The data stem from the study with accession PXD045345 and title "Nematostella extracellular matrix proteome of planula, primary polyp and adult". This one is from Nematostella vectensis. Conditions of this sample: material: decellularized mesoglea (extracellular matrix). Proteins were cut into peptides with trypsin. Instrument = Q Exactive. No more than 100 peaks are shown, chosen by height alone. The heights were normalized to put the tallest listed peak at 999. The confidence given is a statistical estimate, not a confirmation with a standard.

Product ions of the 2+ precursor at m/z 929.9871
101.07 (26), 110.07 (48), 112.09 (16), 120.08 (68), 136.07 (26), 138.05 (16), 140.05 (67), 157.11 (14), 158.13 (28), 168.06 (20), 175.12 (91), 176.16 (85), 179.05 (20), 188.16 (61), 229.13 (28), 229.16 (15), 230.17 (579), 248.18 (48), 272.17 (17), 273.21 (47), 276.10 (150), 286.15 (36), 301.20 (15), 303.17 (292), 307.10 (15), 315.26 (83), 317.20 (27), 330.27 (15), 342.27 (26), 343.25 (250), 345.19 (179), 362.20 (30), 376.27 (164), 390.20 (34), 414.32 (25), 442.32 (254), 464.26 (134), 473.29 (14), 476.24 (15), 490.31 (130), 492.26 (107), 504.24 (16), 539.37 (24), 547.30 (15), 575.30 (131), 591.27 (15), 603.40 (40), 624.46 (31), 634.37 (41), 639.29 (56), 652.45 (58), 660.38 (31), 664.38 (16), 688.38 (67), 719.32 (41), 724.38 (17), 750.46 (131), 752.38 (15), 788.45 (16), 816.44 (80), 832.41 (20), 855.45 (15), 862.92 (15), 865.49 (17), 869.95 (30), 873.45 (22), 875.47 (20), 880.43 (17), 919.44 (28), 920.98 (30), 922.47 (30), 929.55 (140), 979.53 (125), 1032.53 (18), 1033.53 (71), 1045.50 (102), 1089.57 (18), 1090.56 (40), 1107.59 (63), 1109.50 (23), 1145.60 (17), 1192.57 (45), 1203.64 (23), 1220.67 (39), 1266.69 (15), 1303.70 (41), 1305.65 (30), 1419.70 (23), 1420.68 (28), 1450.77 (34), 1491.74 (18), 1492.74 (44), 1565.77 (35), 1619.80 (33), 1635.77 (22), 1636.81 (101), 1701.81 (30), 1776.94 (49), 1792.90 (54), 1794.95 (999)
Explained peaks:
m/z 376.27: y1 +K(+229.16)
m/z 490.31: y2 +N
m/z 603.40: y3 +I
m/z 750.46: y4 +F
m/z 865.49: y5 +D
m/z 979.53: y7 +GG
m/z 1107.59: y8 +Q
m/z 1220.67: y9 +I
m/z 345.19: b1 +(+229.16)-D
m/z 492.26: b2 +F
m/z 639.29: b3 +M(+15.99)
m/z 752.38: b4 +I
m/z 880.43: b5 +Q
m/z 1109.50: b8 +GGD
m/z 473.29: y2-NH3
m/z 1089.57: y8-H2O
m/z 1090.56: y8-NH3
m/z 1203.64: y9-NH3
m/z 1303.70: y10-CH4SO
m/z 1450.77: y11-CH4SO
m/z 575.30: b3-CH4SO
m/z 688.38: b4-CH4SO
m/z 816.44: b5-CH4SO
m/z 873.45: b6-CH4SO
m/z 919.44: b6-H2O
m/z 1045.50: b8-CH4SO
m/z 1192.57: b9-CH4SO
m/z 1305.65: b10-CH4SO
m/z 1419.70: b11-CH4SO
m/z 317.20: a1
m/z 464.26: a2
m/z 724.38: a4
m/z 920.98: prec-H2O++
m/z 101.07: immonium Q
m/z 120.08: immonium F
m/z 230.17: tag ion
Suggested sequence: (+229.16)-DFM(+15.99)IQGGDFINK(+229.16) (prob. 0.99)
Mods: a TMT 6/10/11-plex tag on the N-terminus, oxidation on M3 and a TMT 6/10/11-plex tag on K12; Formula: C78[13C]8H133N17[15N]2O24S; Theoretical neutral mass: 1857.9701 Da; Intensity explained: 40%; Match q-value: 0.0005; Source protein: Peptidyl-prolyl cis-trans isomerase (NEMVEDRAFT_v1g215109, A7SNV4); Position in protein: 91-102; Protein's organism: Nematostella vectensis; Precursor neutral mass: 1857.960 Da; Residues the ladder does not order: none